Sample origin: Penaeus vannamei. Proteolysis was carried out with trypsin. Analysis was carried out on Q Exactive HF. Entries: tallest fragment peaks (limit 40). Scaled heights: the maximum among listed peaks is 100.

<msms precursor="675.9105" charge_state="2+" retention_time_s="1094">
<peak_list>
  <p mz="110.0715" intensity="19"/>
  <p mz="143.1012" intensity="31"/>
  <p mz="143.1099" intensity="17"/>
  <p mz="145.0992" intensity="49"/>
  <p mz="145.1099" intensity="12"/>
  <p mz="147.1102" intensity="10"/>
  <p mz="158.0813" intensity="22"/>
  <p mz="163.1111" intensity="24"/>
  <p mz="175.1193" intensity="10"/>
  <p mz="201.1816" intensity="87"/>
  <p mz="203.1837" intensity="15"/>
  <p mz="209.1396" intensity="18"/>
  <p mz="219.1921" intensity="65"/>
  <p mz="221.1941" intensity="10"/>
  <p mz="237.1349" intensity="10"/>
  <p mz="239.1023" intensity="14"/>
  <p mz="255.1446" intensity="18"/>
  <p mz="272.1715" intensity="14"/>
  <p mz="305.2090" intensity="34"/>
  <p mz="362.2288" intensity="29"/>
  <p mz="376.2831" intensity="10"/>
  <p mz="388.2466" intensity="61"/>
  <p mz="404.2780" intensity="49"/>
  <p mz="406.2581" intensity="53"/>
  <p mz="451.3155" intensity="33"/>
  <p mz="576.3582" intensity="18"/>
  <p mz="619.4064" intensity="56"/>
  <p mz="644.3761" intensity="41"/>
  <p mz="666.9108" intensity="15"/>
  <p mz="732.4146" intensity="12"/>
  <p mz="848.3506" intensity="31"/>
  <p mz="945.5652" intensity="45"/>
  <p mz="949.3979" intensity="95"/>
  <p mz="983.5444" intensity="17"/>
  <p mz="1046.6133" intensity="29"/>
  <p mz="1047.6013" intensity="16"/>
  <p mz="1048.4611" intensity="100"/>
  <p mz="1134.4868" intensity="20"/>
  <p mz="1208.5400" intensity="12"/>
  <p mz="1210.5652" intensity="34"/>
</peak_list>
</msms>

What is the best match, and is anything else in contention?
[+304.2054]-TPTQPAK[+304.2054] [0.90]

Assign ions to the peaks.
305.2090 = whole tag, 406.2581 = b1, 451.3155 = y1, 576.3582 = a3, 619.4064 = y3, 666.9108 = prec-H2O++, 732.4146 = b4, 945.5652 = y6